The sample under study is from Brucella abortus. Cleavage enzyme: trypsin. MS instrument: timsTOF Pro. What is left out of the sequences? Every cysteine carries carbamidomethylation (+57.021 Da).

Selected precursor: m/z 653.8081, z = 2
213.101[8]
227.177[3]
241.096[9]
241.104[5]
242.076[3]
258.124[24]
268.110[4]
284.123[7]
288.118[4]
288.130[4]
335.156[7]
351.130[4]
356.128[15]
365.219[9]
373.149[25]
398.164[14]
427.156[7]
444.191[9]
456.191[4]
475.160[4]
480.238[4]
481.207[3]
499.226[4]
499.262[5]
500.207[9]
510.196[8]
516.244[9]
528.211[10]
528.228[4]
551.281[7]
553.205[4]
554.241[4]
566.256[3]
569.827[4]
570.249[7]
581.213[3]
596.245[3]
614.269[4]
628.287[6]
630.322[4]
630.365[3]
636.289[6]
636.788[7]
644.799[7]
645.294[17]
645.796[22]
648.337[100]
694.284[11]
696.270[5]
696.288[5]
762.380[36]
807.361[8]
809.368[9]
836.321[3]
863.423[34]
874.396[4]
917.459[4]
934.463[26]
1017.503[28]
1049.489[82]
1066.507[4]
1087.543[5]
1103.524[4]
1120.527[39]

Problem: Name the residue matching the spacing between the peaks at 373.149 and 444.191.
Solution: Subtraction gives 71.042, which matches the residue mass of alanine (A) (71.037).

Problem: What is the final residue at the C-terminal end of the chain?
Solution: Lysine (K)

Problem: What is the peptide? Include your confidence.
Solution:
#1 WADATNPADFAK [secure]

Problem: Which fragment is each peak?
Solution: 365.219 [y3+ +FAK], 480.238 [y4+ +D], 551.281 [y5+ +A], 648.337 [y6+ +P], 762.380 [y7+ +N], 863.423 [y8+ +T], 934.463 [y9+ +A], 1049.489 [y10+ +D], 1120.527 [y11+ +A], 258.124 [b2+ +WA], 373.149 [b3+ +D], 444.191 [b4+ +A], 630.322 [y6-H2O+], 516.244 [y10-H2O++], 809.368 [b8-H2O+], 644.799 [prec-H2O++], 645.294 [prec-NH3++], 284.123 [internal PAD], 398.164 [internal NPAD], 645.796 [prec-NH3++ 13C]
Likely also present: TDAPLLSGDEMR/2 at m/z 652.81, with 288.118 [b3+], 694.284 [y6+], 807.361 [y7+], 1017.503 [y9+]